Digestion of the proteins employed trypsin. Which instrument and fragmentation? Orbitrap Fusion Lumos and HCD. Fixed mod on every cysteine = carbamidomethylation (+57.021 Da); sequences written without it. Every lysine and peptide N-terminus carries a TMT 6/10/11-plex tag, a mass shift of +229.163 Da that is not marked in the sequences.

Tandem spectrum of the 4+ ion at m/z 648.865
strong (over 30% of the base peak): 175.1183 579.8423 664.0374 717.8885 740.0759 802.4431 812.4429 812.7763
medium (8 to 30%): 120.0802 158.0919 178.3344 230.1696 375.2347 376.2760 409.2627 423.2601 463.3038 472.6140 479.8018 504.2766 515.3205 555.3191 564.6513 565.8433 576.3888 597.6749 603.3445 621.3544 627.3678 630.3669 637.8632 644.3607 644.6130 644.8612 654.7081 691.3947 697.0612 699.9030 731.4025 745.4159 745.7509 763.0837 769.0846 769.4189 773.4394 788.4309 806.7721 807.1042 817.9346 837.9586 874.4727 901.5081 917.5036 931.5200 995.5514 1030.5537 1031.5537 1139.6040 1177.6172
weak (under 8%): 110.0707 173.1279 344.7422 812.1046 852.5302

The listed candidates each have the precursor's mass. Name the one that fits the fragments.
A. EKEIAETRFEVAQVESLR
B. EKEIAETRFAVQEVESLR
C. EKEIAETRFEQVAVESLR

A
Matches (b and y ions) = 29 for A, 22 for B and 25 for C.

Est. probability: 99%
Assignments:
120.08: imm(F)
158.09: y1-NH3
175.12: y1
230.17: intact tag
375.23: y3
423.26: b3++
472.61: b8+++
479.80: b4++
504.28: y4
515.32: b5++
564.65: b10+++
579.84: b6++
597.67: b11+++
603.34: y5
621.35: b12+++
630.37: b7++
644.36: precursor-H2O++++
644.61: precursor-NH3++++
644.86: precursor-NH3++++ 13C
664.04: b13+++
697.06: b14+++
699.90: b8-NH3++
717.89: y12++
731.40: y6
740.08: b15+++
745.42: y17+++
745.75: y17+++ 13C
769.08: b16+++
769.42: b16+++ 13C
773.44: b9-NH3++
802.44: y7
806.77: b17+++
807.10: b17+++ 13C
817.93: y14++
837.96: b10-NH3++
874.47: y15++
901.51: y8
931.52: b12++
995.55: b13++
1030.55: y9
1031.55: y9 13C
1177.62: y10